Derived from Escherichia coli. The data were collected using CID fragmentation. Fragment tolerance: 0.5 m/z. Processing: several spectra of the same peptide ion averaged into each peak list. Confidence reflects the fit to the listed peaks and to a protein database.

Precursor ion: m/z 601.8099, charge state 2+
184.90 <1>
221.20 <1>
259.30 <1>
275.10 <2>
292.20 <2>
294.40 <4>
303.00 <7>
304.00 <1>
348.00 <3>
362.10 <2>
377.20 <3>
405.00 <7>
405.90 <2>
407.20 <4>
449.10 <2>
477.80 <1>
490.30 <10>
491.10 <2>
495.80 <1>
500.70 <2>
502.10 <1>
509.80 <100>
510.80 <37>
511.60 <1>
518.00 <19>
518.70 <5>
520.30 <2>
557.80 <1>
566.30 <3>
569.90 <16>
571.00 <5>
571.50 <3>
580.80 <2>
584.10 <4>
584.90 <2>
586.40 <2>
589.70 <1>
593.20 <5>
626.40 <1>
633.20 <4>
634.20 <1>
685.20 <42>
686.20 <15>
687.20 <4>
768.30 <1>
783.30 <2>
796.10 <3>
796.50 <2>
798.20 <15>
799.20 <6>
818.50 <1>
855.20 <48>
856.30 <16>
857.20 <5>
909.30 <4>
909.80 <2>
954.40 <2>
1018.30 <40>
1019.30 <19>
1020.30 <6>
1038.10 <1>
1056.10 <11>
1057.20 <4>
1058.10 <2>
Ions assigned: 348.00 is b3, 377.20 is a4, 405.00 is b4, 405.90 is b4 iso1, 407.20 is y3, 509.80 is y8^2, 518.00 is b5, 566.30 is y9^2, 569.90 is y4, 571.00 is y4 iso1, 633.20 is b6, 634.20 is b6 iso1, 685.20 is y5, 686.20 is y5 iso1, 796.10 is b7, 798.20 is y6, 799.20 is y6 iso1, 855.20 is y7, 856.30 is y7 iso1, 909.30 is b8, 1018.30 is y8, 1019.30 is y8 iso1, 1056.10 is b9, 1057.20 is b9 iso1
Ranking:
* ALYGIDYLM(ox)K | very high, 99%
Modifications: oxidation on M9
Molecular formula: C56H87N11O16S
Monoisotopic mass: 1201.6053 Da
Share of listed intensity explained: 74%
Bonds covered: 9 of 9
Protein: Formate acetyltransferase 1 (pflB, P09373)
Location: 186-195
Taxon: Escherichia coli